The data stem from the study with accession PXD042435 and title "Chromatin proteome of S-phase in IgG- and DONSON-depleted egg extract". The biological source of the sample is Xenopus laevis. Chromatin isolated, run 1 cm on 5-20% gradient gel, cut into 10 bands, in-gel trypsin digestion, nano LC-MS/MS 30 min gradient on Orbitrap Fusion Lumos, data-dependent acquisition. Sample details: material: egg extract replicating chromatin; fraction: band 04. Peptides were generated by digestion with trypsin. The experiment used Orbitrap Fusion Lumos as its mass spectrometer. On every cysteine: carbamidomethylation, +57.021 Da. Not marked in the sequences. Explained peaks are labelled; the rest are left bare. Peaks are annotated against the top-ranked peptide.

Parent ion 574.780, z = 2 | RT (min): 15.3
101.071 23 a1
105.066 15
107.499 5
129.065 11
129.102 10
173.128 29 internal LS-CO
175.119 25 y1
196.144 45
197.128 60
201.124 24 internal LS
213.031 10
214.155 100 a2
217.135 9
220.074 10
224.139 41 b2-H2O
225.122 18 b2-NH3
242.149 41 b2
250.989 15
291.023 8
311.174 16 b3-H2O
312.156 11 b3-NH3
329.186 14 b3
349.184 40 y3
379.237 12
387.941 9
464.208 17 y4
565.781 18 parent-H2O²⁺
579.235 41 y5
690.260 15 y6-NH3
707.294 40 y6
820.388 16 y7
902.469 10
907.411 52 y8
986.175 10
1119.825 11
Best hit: QLSLQDDSSR
Confidence: 99%
Alternative assignments: none
Modifications: none
Elemental formula: C45H77N15O20
Monoisotopic mass: 1147.5469 Da
Explained intensity: 70%
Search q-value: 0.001
Order not shown by the fragments: Q1-L2